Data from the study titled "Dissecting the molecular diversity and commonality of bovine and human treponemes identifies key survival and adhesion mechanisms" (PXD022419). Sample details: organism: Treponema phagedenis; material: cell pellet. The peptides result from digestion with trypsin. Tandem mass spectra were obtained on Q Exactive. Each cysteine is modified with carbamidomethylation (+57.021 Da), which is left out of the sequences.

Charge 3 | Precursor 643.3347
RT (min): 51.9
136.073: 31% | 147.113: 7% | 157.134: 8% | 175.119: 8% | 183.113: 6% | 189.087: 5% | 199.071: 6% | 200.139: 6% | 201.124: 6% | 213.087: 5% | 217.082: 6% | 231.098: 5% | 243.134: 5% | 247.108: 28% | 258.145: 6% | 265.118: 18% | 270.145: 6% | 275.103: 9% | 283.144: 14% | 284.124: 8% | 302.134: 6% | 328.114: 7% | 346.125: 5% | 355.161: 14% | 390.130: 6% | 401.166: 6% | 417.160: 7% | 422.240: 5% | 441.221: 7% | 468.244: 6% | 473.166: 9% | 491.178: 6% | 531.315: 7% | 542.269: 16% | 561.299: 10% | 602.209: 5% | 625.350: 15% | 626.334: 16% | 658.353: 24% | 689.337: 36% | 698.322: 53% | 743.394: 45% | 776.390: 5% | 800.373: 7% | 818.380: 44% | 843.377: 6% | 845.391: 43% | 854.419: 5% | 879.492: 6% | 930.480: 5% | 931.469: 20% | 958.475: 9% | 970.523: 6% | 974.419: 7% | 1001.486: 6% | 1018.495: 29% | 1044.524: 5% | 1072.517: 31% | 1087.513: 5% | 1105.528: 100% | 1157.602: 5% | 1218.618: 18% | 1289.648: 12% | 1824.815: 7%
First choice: RNPAGSDFINIPDAAIEK, probability 0.90
Elemental formula: C84H134N24O28
Theoretical neutral mass: 1926.9799 Da
Cleavages seen: 7 of 17
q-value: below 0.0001
Matched peaks:
136.073: 31% [none] | 147.113: 7% [y1] | 157.134: 8% [none] | 175.119: 8% [none] | 183.113: 6% [none] | 189.087: 5% [none] | 199.071: 6% [none] | 200.139: 6% [none] | 201.124: 6% [none] | 213.087: 5% [none] | 217.082: 6% [none] | 231.098: 5% [none] | 243.134: 5% [none] | 247.108: 28% [none] | 258.145: 6% [y2-H2O] | 265.118: 18% [none] | 270.145: 6% [none] | 275.103: 9% [none] | 283.144: 14% [b6-H2O²⁺] | 284.124: 8% [PDA internal] | 302.134: 6% [none] | 328.114: 7% [none] | 346.125: 5% [none] | 355.161: 14% [PDAA internal] | 390.130: 6% [none] | 401.166: 6% [none] | 417.160: 7% [none] | 422.240: 5% [none] | 441.221: 7% [none] | 468.244: 6% [PDAAI internal] | 473.166: 9% [none] | 491.178: 6% [none] | 531.315: 7% [y5] | 542.269: 16% [none] | 561.299: 10% [none] | 602.209: 5% [none] | 625.350: 15% [none] | 626.334: 16% [none] | 658.353: 24% [none] | 689.337: 36% [none] | 698.322: 53% [b7] | 743.394: 45% [y7] | 776.390: 5% [none] | 800.373: 7% [none] | 818.380: 44% [none] | 843.377: 6% [none] | 845.391: 43% [b8] | 854.419: 5% [none] | 879.492: 6% [none] | 930.480: 5% [a9] | 931.469: 20% [none] | 958.475: 9% [b9] | 970.523: 6% [y9] | 974.419: 7% [none] | 1001.486: 6% [none] | 1018.495: 29% [none] | 1044.524: 5% [a10] | 1072.517: 31% [b10] | 1087.513: 5% [none] | 1105.528: 100% [none] | 1157.602: 5% [none] | 1218.618: 18% [none] | 1289.648: 12% [none] | 1824.815: 7% [none]